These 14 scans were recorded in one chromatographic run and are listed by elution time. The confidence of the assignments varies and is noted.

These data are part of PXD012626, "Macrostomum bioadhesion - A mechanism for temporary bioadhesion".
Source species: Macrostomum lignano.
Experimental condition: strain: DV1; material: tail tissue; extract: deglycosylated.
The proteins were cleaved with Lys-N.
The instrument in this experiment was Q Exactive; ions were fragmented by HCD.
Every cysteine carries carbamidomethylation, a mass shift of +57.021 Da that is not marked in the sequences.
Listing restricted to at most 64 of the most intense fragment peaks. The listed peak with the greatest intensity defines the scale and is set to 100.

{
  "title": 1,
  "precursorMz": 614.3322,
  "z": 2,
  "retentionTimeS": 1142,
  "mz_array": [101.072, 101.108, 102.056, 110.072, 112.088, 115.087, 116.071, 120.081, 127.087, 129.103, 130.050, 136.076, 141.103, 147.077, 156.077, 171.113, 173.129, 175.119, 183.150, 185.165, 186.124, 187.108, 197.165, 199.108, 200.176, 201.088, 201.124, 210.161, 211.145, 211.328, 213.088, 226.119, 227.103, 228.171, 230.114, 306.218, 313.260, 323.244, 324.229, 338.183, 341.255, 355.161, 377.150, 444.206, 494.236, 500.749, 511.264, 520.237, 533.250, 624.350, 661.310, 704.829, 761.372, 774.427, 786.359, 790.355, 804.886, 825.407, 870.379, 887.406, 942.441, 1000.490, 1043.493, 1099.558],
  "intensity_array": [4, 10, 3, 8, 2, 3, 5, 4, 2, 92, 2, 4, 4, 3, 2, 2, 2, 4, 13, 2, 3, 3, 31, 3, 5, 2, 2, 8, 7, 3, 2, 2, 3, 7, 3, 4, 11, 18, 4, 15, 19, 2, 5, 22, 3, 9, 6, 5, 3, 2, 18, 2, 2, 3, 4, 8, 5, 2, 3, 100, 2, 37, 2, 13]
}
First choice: KVLPEQRPCT (near certain)
Protein: Uncharacterized protein (BOX15_Mlig022832g1, A0A267DQG2)
Explained peaks: immonium Q 101.072, a1 101.108, y1-H2O 102.056, immonium R-NH3 112.088, internal PE-CO 199.108, a2 200.176, b2-H2O 210.161, b2-NH3 211.145, internal PE 227.103, b2 228.171, a3 313.260, b3-H2O 323.244, b3-NH3 324.229, b3 341.255, internal PEQ 355.161, y3 377.150, y7 2+ 444.206, y8 2+ 500.749, internal PEQR 511.264, y4 533.250, y5 661.310, y6 790.355, y7-NH3 870.379, y7 887.406, y8 1000.490, y9 1099.558

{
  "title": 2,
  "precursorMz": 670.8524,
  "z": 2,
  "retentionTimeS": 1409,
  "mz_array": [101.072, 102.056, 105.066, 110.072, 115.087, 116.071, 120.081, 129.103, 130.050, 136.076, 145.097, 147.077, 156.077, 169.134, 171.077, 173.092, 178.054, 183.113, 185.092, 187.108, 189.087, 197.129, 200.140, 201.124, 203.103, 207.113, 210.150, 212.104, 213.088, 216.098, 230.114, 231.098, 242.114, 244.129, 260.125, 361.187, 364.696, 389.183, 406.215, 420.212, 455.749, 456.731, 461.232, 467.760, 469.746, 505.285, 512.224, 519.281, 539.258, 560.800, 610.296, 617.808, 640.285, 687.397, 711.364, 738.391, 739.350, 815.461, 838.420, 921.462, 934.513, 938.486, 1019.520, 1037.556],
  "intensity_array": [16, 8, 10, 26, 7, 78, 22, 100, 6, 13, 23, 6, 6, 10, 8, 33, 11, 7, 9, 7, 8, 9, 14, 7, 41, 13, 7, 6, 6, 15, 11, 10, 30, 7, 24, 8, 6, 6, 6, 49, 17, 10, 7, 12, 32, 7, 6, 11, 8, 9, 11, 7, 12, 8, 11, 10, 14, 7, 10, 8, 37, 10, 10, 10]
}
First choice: KAPNYHQVVTSP (near certain)
Explained peaks: immonium Q 101.072, immonium H 110.072, y1 116.071, immonium Y 136.076, b2-NH3 183.113, y2-H2O 185.092, b2 200.140, y2 203.103, b7 2+ 420.212, y8-H2O 2+ 456.731, b8-NH3 2+ 461.232, b8 2+ 469.746, internal PNYH 512.224, b9 2+ 519.281, b10-H2O 2+ 560.800, internal PNYHQ 640.285, b6 711.364, internal PNYHQV 739.350, b8-NH3 921.462, b8 938.486, b9 1037.556

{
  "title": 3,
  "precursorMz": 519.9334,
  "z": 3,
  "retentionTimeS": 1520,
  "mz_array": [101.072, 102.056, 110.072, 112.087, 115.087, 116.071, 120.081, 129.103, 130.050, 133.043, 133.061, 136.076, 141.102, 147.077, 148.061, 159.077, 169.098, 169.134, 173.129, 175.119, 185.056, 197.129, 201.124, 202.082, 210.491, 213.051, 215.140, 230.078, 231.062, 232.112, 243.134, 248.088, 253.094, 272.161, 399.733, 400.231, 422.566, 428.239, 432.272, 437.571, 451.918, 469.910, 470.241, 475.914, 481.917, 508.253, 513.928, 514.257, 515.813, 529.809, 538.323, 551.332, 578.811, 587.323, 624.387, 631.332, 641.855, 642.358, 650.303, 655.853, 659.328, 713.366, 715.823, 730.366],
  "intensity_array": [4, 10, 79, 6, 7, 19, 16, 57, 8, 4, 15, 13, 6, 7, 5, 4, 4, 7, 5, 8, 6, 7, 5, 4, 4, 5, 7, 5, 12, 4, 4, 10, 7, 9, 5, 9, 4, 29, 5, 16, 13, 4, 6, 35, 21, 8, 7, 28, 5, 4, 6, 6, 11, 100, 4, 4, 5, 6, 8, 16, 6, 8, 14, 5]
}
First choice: KRDLERFIDHDN (near certain)
Explained peaks: immonium E 102.056, immonium H 110.072, immonium R-NH3 112.087, immonium F 120.081, y1 133.061, internal LE-CO 215.140, y2-H2O 230.078, y2-NH3 231.062, internal LE 243.134, y2 248.088, internal DH 253.094, b6 2+ 399.733, b3 400.231, precursor-H2O 3+ 513.928, precursor-NH3 3+ 514.257, b8 2+ 529.809, b9-NH3 2+ 578.811, b9 2+ 587.323, b5 642.358, b10 2+ 655.853, b11 2+ 713.366

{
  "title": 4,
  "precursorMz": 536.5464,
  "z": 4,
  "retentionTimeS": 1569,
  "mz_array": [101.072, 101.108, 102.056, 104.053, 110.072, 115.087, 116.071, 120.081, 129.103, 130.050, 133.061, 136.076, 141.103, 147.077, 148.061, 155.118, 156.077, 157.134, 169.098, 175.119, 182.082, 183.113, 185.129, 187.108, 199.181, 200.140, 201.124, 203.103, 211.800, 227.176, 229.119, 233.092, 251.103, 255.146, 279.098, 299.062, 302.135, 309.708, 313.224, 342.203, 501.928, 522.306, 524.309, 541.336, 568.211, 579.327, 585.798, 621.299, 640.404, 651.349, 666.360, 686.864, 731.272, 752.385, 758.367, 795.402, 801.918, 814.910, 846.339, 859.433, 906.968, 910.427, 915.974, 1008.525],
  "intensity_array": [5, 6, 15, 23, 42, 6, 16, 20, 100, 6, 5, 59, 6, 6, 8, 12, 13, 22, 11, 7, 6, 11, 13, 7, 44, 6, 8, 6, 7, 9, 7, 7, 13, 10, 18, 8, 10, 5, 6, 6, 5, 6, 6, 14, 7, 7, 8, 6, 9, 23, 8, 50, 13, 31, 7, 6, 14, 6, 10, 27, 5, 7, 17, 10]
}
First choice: KAIIDVMAHRPSHQRAEIA (very likely)
Explained peaks: immonium Q 101.072, a1 101.108, immonium E 102.056, immonium M 104.053, immonium H 110.072, b2-NH3 183.113, y2-H2O 185.129, b2 200.140, b3 313.224, internal IID 342.203, y13 3+ 501.928, b5-NH3 524.309, b5 541.336, b6 640.404, y11 2+ 651.349, y12 2+ 686.864, y13 2+ 752.385, y14 2+ 801.918, y15 2+ 859.433, y16-H2O 2+ 906.968, y16 2+ 915.974, y9 1008.525

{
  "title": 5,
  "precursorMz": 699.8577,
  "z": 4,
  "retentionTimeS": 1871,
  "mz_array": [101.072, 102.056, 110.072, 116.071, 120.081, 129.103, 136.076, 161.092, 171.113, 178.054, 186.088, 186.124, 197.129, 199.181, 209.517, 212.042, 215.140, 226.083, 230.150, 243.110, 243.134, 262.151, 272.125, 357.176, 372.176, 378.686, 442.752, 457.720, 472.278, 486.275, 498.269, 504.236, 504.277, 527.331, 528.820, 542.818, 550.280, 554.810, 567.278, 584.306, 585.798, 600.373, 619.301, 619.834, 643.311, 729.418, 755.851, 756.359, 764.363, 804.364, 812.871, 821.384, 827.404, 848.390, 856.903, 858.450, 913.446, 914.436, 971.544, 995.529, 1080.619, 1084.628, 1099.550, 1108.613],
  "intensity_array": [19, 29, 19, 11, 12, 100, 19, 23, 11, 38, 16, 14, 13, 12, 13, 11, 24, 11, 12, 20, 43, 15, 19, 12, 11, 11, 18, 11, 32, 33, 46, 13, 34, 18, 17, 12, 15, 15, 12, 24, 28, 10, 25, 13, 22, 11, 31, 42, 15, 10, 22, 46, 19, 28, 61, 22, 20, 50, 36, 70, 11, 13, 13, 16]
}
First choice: KTKELEELLANQNDAGKSAHDLERS (near certain)
Explained peaks: immonium Q 101.072, immonium E 102.056, immonium H 110.072, b3-NH3 2+ 171.113, internal AN 186.088, internal GK 186.124, internal EL-CO 215.140, b2 230.150, internal NQ 243.110, internal EL 243.134, y2 262.151, internal ELE 372.176, y6 2+ 378.686, y8 2+ 457.720, internal TKEL 472.278, b8 2+ 486.275, y4 504.277, b9 2+ 542.818, y10 2+ 550.280, y11 2+ 585.798, b5 600.373, y5 619.301, y12 2+ 643.311, b6 729.418, y14-NH3 2+ 755.851, y6 756.359, y14 2+ 764.363, y15-NH3 2+ 812.871, y15 2+ 821.384, y7 827.404, y16-NH3 2+ 848.390, y16 2+ 856.903, b7 858.450, y17 2+ 913.446, y8 914.436, b8 971.544, b9 1084.628, y10 1099.550

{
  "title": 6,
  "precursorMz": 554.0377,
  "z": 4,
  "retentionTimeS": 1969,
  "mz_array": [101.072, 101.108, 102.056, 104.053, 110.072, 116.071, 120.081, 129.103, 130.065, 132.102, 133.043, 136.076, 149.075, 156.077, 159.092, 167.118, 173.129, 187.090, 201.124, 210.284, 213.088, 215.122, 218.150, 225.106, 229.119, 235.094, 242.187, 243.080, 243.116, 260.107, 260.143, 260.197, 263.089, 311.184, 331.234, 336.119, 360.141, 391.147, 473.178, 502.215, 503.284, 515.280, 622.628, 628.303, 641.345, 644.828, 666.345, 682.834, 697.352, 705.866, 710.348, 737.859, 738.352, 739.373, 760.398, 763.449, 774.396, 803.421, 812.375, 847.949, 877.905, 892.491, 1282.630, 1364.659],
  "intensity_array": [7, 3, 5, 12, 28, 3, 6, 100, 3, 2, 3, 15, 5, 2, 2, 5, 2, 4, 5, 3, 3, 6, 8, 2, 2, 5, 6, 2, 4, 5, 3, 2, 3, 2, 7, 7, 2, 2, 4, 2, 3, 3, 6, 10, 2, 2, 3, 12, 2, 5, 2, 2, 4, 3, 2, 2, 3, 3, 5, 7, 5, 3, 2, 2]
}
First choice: KMMQPGRPLLEEHYGDLKA (very likely)
Explained peaks: immonium Q 101.072, a1 101.108, immonium E 102.056, immonium M 104.053, immonium H 110.072, immonium Y 136.076, b3-H2O 2+ 187.090, y2-NH3 201.124, y4-NH3 2+ 215.122, y2 218.150, b2-NH3 243.116, b2 260.143, internal PGR 311.184, y3 331.234, internal YGD 336.119, internal MMQ 391.147, internal HYGD 473.178, b4-NH3 502.215, y5 503.284, b16 3+ 628.303, b11 2+ 641.345, y6 666.345, b12-NH3 2+ 697.352, b12 2+ 705.866, b13 2+ 774.396, y15 2+ 847.949

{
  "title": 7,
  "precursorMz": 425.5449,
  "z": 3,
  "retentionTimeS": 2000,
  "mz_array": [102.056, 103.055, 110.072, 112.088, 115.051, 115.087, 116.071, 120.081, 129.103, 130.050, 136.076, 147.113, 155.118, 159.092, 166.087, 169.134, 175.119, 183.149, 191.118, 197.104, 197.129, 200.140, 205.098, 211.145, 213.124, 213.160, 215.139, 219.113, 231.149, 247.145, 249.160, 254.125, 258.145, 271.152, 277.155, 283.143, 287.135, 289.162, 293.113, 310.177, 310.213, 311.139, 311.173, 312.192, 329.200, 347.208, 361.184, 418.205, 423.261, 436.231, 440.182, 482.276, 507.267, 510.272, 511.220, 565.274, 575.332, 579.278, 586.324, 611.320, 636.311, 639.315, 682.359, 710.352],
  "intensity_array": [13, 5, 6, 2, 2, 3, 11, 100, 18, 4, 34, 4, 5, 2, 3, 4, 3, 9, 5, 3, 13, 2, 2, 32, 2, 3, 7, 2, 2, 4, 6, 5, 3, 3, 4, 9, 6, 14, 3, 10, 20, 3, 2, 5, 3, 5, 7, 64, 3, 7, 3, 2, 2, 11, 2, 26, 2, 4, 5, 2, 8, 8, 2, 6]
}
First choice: KAFYEAFGGRE (near certain)
Explained peaks: immonium E 102.056, immonium R-NH3 112.088, internal GG 115.051, immonium F 120.081, y1-H2O 130.050, immonium Y 136.076, internal AF-CO 191.118, b2 200.140, internal FG 205.098, internal AF 219.113, internal GGR 271.152, y5 2+ 283.143, y2-NH3 287.135, internal YE 293.113, internal FY 311.139, b3-H2O 329.200, b3 347.208, y3 361.184, y4 418.205, internal FYE 440.182, a4 482.276, b4 510.272, internal AFYE 511.220, y5 565.274, a5 611.320, y6 636.311, b5 639.315, a6 682.359, b6 710.352

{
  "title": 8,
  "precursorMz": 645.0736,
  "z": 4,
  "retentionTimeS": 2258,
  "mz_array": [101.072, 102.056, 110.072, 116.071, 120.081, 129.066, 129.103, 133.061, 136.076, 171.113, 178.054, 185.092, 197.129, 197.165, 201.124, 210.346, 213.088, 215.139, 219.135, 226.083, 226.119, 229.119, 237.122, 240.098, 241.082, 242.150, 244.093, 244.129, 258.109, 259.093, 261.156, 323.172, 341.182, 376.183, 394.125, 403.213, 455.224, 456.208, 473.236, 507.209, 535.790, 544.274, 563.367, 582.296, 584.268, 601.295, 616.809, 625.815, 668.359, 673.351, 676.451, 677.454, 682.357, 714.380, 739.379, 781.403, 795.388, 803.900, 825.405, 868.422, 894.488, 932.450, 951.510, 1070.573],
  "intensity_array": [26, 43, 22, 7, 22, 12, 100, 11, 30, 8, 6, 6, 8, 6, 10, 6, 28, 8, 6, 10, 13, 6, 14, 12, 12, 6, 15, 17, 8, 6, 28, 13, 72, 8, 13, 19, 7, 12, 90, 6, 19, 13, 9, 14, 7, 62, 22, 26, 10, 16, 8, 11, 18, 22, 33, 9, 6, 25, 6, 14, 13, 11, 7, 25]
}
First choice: KLEICHLGPDSLNEEQLGAPDKN (near certain)
Explained peaks: immonium Q 101.072, immonium E 102.056, immonium H 110.072, internal GA 129.066, y1 133.061, internal LG 171.113, internal PD-CO 185.092, internal SL 201.124, internal PD 213.088, internal NE-H2O 226.083, internal GAP 226.119, y4 2+ 237.122, internal EQ-H2O 240.098, internal EE-H2O 241.082, internal QL 242.150, internal NE 244.093, y2-NH3 244.129, internal EQ 258.109, internal EE 259.093, y2 261.156, internal PDK 341.182, y3 376.183, y4-H2O 455.224, y4-NH3 456.208, y4 473.236, y5 544.274, b10 2+ 582.296, y6-NH3 584.268, y6 601.295, b11-H2O 2+ 616.809, b11 2+ 625.815, b12-H2O 2+ 673.351, b12 2+ 682.357, y7 714.380, b13 2+ 739.379, b6 781.403, b14-NH3 2+ 795.388, b14 2+ 803.900, y8-NH3 825.405, b15 2+ 868.422, b7 894.488, b16 2+ 932.450, b8 951.510

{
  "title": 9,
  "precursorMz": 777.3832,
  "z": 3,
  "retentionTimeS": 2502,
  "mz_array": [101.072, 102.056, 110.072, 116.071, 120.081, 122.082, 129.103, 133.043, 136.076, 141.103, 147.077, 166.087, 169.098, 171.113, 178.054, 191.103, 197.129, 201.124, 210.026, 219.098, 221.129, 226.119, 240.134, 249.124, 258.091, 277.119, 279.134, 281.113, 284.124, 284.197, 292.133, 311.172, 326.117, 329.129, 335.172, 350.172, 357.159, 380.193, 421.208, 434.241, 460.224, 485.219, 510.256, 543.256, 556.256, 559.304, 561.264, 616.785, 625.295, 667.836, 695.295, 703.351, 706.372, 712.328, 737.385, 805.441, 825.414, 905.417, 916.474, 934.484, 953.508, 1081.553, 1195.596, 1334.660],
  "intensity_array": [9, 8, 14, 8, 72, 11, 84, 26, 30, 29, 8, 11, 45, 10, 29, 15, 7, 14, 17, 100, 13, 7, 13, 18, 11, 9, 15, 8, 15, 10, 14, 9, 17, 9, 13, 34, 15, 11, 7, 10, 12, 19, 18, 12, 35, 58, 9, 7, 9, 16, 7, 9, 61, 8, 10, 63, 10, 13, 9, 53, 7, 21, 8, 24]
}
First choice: KTKDLSSCTNNFEVFPRMGV (very likely)
Explained peaks: immonium E 102.056, immonium F 120.081, immonium C(cam) 133.043, b3-NH3 2+ 171.113, y5 559.304, b11-NH3 2+ 616.785, b11 2+ 625.295, y6 706.372, y7 805.441, y8-H2O 916.474, y8 934.484, y9 1081.553, y10 1195.596

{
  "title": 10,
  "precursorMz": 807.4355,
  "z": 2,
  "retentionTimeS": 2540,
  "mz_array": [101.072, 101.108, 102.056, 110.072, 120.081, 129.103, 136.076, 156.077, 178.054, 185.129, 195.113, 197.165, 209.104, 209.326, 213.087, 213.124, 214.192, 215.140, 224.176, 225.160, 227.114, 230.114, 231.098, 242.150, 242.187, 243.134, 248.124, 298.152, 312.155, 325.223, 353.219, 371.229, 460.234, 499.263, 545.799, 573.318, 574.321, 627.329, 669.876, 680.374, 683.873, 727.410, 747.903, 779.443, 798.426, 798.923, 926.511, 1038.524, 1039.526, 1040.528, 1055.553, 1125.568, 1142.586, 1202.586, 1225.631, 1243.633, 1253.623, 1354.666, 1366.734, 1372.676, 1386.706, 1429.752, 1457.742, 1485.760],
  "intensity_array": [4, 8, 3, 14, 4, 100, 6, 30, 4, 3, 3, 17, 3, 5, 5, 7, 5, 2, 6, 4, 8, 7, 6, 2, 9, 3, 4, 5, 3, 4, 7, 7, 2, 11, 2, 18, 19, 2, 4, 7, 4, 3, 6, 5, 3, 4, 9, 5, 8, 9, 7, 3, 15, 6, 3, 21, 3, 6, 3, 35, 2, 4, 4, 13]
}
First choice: KIETSEFVRYLQT (near certain)
Explained peaks: immonium Q 101.072, a1 101.108, y1-H2O 102.056, immonium F 120.081, immonium Y 136.076, a2 214.192, internal IE-CO 215.140, b2-H2O 224.176, b2-NH3 225.160, y2-H2O 230.114, y2-NH3 231.098, internal LQ 242.150, b2 242.187, internal IE 243.134, y2 248.124, b3-H2O 353.219, b3 371.229, b9 2+ 545.799, b10 2+ 627.329, y5 680.374, b11 2+ 683.873, b12 2+ 747.903, y6 779.443, precursor-H2O 2+ 798.426, precursor-NH3 2+ 798.923, y7 926.511, y8-NH3 1038.524, y8 1055.553, y9-NH3 1125.568, y9 1142.586, y10-H2O 1225.631, y10 1243.633, y11-H2O 1354.666, b11 1366.734, y11 1372.676, y12 1485.760

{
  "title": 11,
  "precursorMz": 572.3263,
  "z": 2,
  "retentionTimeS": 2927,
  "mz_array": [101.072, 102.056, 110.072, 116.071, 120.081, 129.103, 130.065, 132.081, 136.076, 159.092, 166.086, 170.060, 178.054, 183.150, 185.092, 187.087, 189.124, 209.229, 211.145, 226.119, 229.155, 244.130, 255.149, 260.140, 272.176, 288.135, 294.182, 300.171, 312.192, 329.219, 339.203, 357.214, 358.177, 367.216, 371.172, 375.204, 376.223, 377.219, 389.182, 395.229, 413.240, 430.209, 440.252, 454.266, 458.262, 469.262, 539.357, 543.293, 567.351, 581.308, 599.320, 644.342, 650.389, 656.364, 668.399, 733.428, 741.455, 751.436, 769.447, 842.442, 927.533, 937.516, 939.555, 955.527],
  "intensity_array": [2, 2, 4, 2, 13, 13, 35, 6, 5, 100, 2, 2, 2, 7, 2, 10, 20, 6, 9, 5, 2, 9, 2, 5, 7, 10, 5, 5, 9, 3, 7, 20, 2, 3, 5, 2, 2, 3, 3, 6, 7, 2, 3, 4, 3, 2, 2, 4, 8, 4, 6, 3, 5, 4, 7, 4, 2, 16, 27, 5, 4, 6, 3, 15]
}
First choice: KDIPITTWLG (near certain)
Explained peaks: immonium W 159.092, internal IP-CO 183.150, y2 189.124, internal IP 211.145, b2-H2O 226.119, b2 244.130, internal TW-CO 260.140, internal WL-CO 272.176, internal TW 288.135, internal PIT-H2O 294.182, internal WL 300.171, internal PIT 312.192, a3 329.219, b3-H2O 339.203, b3 357.214, internal TTW-H2O 371.172, y3 375.204, b7-H2O 2+ 376.223, internal TTW 389.182, internal PITT 413.240, b4 454.266, b8-H2O 2+ 469.262, a5 539.357, b5 567.351, internal PITTW 599.320, b6-H2O 650.389, b6 668.399, a7 741.455, b7-H2O 751.436, b7 769.447, a8 927.533, b8-H2O 937.516, b8 955.527

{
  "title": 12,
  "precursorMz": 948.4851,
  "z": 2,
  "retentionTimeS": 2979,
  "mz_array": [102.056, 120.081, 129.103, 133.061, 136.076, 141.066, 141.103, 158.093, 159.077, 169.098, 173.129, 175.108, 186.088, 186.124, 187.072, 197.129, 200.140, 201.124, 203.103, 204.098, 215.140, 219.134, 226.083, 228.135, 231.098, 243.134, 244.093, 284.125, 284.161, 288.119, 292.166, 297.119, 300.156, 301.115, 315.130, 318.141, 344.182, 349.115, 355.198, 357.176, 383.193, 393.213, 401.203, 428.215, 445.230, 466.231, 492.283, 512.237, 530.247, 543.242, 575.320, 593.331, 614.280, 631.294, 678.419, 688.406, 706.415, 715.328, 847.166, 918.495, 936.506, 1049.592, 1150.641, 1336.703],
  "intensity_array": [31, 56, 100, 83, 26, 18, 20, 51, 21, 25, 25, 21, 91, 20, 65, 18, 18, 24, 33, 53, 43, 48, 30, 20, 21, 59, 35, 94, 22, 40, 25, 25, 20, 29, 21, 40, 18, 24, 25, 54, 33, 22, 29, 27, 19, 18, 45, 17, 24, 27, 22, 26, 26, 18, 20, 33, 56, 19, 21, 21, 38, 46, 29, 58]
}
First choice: KYTVTITELTGELENAN (near certain)
Explained peaks: immonium E 102.056, y1 133.061, immonium Y 136.076, y2-H2O 186.088, y2-NH3 187.072, y2 204.098, internal TGE 288.119, b2 292.166, internal ENA-H2O 297.119, internal GEL 300.156, y3-NH3 301.115, internal ENA 315.130, y3 318.141, internal ITE 344.182, internal LEN 357.176, b3 393.213, internal ELTG 401.203, internal LENA 428.215, internal TITE 445.230, b4 492.283, y5-NH3 543.242, b5-H2O 575.320, b5 593.331, a6 678.419, b6-H2O 688.406, b6 706.415, b8-H2O 918.495, b8 936.506, b9 1049.592, b10 1150.641, b12 1336.703

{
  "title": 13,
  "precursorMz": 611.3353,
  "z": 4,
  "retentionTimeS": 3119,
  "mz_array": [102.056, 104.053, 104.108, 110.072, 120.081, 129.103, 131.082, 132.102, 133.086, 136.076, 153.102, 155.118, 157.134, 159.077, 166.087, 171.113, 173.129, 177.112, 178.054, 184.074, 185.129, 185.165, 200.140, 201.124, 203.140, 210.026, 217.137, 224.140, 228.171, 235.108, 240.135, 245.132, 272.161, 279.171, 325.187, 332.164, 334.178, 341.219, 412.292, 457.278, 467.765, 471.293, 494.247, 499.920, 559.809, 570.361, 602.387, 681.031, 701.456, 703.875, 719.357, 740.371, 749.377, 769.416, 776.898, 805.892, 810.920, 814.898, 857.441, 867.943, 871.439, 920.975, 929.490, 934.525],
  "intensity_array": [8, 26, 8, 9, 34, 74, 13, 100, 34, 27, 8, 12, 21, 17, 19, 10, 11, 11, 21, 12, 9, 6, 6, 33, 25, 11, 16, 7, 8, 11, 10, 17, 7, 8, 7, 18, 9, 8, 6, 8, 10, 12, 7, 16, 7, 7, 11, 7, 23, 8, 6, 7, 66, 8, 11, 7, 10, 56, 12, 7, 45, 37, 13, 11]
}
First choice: KEAKPRSHPSYTDMIVKAISAL (very likely)
Explained peaks: immonium E 102.056, immonium M 104.053, immonium H 110.072, internal SA-CO 131.082, y1 132.102, immonium Y 136.076, internal SA 159.077, internal IS-CO 173.129, y2-H2O 185.129, internal AK 200.140, internal IS 201.124, y2 203.140, internal MI-CO 217.137, internal VK 228.171, b2-H2O 240.135, internal MI 245.132, y3-H2O 272.161, internal IVKA 412.292, b4 457.278, b8 2+ 467.765, b13 3+ 499.920, b10 2+ 559.809, y6 602.387, y7 701.456, b13-H2O 2+ 740.371, b13 2+ 749.377, b14-H2O 2+ 805.892, b14 2+ 814.898, b15 2+ 871.439, b16 2+ 920.975, b8 934.525

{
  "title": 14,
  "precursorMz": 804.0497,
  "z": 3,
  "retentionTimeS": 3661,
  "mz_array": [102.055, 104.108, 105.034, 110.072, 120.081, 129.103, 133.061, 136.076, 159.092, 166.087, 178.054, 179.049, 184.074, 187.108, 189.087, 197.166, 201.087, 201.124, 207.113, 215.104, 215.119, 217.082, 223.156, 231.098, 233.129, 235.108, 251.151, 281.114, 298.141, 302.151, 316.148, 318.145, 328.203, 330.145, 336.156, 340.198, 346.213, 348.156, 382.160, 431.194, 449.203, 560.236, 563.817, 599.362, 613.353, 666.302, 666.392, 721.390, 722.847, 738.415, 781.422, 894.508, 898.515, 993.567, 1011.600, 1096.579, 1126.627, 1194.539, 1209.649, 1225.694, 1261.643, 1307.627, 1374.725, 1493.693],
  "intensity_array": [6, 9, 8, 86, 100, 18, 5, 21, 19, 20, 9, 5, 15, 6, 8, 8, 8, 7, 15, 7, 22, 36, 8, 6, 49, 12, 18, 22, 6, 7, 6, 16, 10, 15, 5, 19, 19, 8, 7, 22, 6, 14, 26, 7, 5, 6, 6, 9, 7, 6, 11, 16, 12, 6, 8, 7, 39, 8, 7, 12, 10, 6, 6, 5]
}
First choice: [Acetyl]-ASFTEWLNSGSYSRDDLVHIA (toss-up)
Explained peaks: immonium E 102.055, immonium H 110.072, immonium F 120.081, immonium Y 136.076, immonium W 159.092, b2 201.087, internal SFT-H2O 318.145, b3-H2O 330.145, internal SFT 336.156, y3 340.198, b3 348.156, b4-H2O 431.194, b4 449.203, b5-H2O 560.236